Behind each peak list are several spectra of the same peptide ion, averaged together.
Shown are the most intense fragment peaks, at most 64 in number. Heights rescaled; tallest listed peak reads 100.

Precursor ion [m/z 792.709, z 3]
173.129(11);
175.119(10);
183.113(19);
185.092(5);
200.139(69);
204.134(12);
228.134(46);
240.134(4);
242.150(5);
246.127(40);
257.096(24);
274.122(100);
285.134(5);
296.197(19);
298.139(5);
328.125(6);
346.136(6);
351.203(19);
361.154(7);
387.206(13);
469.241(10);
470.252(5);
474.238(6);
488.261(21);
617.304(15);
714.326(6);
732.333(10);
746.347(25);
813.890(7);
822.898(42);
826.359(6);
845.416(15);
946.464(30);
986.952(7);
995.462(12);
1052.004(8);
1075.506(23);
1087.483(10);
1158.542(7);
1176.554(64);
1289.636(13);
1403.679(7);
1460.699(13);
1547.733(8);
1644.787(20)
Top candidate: LC(+57.02)LSGSNPSGNITETVEEHFGK
Confidence: high, 99%
PTMs: carbamidomethylation on C2; Calculated mass: 2375.1063 Da; Explained intensity: 87%; From protein: Threonine/serine transporter TdcC (tdcC, P0AAD8); Species: Escherichia coli; Order taken from the database: L1-C2, G5-N7, G21-K22
Annotated peaks:
b2: 274.12
int NI-CO: 200.14
y10: 1176.55
int NI: 228.13
y15^2: 822.90
a2: 246.13
y8: 946.46
y6: 746.35
y9: 1075.51
y4: 488.26
y15: 1644.79
y3: 351.20
y5: 617.30
y7: 845.42
b3: 387.21
y13: 1460.70
y11: 1289.64
y2: 204.13
y19^2: 995.46
b11: 1087.48
int PSGNI: 469.24
b7: 732.33
y20^2: 1052.00
y14: 1547.73
int C(+57.02)LS: 361.15
y19-NH3^2: 986.95
y12: 1403.68
y15-H2O^2: 813.89
y10-H2O: 1158.54
int SGSN: 346.14
b7-H2O: 714.33
b4: 474.24
int HF: 285.13
int PS: 185.09
y4-H2O: 470.25

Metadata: The sample originates from Escherichia coli. Peptide fragmentation: HCD.